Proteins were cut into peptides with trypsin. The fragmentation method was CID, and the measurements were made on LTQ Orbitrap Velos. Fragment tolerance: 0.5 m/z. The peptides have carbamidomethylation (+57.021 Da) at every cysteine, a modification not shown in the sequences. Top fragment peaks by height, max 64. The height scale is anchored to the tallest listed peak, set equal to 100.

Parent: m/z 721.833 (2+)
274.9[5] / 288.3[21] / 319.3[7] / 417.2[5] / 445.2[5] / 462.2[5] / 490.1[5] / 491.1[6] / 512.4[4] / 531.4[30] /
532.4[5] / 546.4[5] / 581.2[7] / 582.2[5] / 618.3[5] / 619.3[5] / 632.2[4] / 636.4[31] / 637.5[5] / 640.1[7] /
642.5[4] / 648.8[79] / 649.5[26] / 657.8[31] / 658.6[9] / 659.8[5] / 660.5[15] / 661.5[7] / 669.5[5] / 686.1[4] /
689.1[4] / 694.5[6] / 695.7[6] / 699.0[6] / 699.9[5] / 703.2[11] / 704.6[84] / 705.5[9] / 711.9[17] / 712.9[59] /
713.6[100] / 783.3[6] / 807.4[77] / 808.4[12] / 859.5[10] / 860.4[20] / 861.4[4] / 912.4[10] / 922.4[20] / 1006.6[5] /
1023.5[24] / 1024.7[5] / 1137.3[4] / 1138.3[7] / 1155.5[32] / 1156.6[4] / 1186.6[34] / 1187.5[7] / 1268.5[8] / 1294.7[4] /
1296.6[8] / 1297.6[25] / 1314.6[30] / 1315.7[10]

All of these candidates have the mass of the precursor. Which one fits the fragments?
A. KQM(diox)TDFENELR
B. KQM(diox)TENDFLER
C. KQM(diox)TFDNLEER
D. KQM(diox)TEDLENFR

(A)
Matches (b and y ions) = 17 for A, 9 for B, 11 for C and 8 for D.

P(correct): 90%
Fragment annotation:
  288.3 y2
  417.2 y3
  512.4 y8(2+)
  531.4 y4
  532.4 y4 M+1
  618.3 b5-H2O
  619.3 b5-NH3
  636.4 b5
  637.5 b5 M+1
  648.8 y10-H2O(2+)
  657.8 y10(2+)
  660.5 y5
  661.5 y5 M+1
  712.9 parent-H2O(2+)
  783.3 b6
  807.4 y6
  808.4 y6 M+1
  912.4 b7
  922.4 y7
  1023.5 y8
  1024.7 y8 M+1
  1155.5 b9
  1156.6 b9 M+1
  1186.6 y9
  1187.5 y9 M+1
  1268.5 b10
  1296.6 y10-H2O
  1297.6 y10-NH3
  1314.6 y10
  1315.7 y10 M+1